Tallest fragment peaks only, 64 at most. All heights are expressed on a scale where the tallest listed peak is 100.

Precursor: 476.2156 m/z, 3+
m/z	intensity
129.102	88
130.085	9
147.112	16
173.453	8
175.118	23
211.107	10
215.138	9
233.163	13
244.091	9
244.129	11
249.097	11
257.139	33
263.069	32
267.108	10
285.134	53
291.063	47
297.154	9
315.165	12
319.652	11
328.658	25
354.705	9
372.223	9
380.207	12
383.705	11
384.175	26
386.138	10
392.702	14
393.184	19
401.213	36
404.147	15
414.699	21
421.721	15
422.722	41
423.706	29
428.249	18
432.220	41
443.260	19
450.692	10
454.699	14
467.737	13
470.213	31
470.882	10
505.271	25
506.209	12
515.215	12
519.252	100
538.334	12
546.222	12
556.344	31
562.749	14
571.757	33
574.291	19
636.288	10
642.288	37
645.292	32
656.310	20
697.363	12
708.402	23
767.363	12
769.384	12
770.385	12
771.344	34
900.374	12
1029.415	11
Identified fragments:
519.252  y5
285.134  b2
432.220  y4
642.288  b5
571.757  y10++
257.139  a2
645.292  y11++
470.213  parent-H2O+++
384.175  y7-H2O++
328.658  y6++
175.118  y1
656.310  y6
393.184  y7++
454.699  b7++
562.749  y10-H2O++
506.209  y9-H2O++
900.374  y8
515.215  y9++
380.207  b3-H2O
319.652  y6-H2O++
1029.415  y9
249.097  EH-H2O internal
450.692  y8++
267.108  EH internal
636.288  y11-H2O++
Match: HFLEDEHSGAER
Confidence in the match: 0.99
Mods: none
Precursor mass error: -1.6 ppm
Intensity explained: 45%
Bonds covered: 9 of 11
Protein match: Uroporphyrinogen decarboxylase (ABID13_000135, A0AA41FBU5)
Protein's organism: Enterocloster citroniae
Precursor neutral mass: 1425.625 Da
Order taken from the database: G9-E11

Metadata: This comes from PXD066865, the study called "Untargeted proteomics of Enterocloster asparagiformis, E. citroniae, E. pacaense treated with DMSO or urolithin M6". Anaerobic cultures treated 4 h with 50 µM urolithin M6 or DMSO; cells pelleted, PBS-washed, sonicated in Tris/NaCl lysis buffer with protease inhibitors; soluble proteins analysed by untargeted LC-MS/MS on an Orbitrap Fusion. Sample conditions: material: cell lysate; treatment: vehicle (DMSO); time: 4 h. The sample was digested using trypsin. Run on Orbitrap Fusion.